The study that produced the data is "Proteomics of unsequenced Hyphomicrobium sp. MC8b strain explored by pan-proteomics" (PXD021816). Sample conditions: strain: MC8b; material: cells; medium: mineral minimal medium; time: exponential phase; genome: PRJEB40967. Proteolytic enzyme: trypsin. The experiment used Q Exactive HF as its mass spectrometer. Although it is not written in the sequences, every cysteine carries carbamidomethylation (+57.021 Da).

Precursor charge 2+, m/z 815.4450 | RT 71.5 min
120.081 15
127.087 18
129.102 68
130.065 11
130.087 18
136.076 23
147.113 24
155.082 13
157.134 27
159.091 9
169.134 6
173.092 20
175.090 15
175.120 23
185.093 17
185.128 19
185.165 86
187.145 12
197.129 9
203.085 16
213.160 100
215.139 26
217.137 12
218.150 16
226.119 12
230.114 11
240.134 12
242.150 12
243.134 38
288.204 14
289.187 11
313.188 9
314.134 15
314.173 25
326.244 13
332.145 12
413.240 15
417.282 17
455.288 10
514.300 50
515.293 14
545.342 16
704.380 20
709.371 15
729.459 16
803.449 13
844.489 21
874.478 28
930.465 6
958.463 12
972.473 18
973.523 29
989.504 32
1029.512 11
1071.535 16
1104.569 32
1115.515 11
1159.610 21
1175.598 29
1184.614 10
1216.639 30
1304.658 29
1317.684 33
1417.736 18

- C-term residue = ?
  Lysine, i.e. K.

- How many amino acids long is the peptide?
  It contains 15 residues.

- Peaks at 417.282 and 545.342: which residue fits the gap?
  Difference 128.060, in line with glutamine (Q) (residue mass 128.059).

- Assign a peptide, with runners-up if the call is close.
  IVIEAMEDAIQKAAK
ID confidence: almost certain

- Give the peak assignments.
  y1 147.113, y2 218.150, y3 289.187, y4 417.282, y5 545.342, y7 729.459, y8 844.489, y9 973.523, y10 1104.569, y12 1304.658, y13 1417.736, y13++ 709.371, b2 213.160, b3 326.244, b4 455.288, b9 972.473, y1-H2O 129.102, y1-NH3 130.087, a2 185.165, internal-AIQ 313.188, internal-IEA 314.173, internal-VIEA 413.240

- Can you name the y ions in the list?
  y1, y2, y3, y4, y5, y7, y8, y9, y10, y12 and y13.